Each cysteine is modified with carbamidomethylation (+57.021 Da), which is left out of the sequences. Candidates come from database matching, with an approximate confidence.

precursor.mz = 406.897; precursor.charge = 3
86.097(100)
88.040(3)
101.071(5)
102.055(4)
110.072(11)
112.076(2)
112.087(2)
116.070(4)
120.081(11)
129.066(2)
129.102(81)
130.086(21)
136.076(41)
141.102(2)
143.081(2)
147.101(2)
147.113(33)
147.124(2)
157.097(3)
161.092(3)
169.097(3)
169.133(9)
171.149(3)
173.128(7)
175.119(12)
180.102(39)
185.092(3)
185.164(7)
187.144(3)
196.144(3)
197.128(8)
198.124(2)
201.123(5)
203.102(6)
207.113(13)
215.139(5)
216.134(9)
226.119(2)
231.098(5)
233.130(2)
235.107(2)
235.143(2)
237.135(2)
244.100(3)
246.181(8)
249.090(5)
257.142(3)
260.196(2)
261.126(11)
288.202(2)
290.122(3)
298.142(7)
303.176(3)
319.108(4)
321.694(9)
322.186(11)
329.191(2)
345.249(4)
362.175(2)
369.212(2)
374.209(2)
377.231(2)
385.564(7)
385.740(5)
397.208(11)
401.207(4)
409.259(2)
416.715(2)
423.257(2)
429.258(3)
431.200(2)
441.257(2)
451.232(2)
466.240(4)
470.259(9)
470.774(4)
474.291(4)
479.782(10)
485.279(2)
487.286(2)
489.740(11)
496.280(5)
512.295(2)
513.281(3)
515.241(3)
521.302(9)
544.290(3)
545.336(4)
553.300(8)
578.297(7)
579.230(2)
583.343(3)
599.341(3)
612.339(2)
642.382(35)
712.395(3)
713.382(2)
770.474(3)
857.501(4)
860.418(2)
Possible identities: {"LM(ox)TSKPAEVVK": 0.99}
Intensity explained: 54% | Bond coverage: 9 of 10 | Protein match: Integrator complex subunit 4 (INTS4, Q96HW7) | Location: 787-797 | Protein's organism: Homo sapiens | Measured neutral mass: 1217.669 Da | Stretches of unproven order: P6-A7
Annotation: 86.097 is L/I immonium | 102.055 is E immonium | 129.102 is y1-H2O | 130.086 is y1-NH3 | 147.113 is y1 | 173.128 is y3^2 | 197.128 is b2-CH4SO | 233.130 is a2 | 246.181 is y2 | 261.126 is b2 | 298.142 is PAE internal | 321.694 is y6^2 | 345.249 is y3 | 362.175 is b3 | 377.231 is y7-NH3^2 | 385.564 is precursor-CH4SO^3 | 385.740 is y7^2 | 397.208 is PAEV internal | 429.258 is y8^2 | 431.200 is b4-H2O | 470.774 is y9-H2O^2 | 474.291 is y4 | 479.782 is y9^2 | 496.280 is PAEVV internal | 521.302 is y10-CH4SO^2 | 544.290 is y10-H2O^2 | 553.300 is y10^2 | 642.382 is y6 | 770.474 is y7 | 857.501 is y8

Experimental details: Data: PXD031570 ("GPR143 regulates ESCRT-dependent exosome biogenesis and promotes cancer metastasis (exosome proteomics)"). This sample is of Homo sapiens origin. Experimental condition: strain: MCF7; material: exosomes. The peptides were measured on Q Exactive.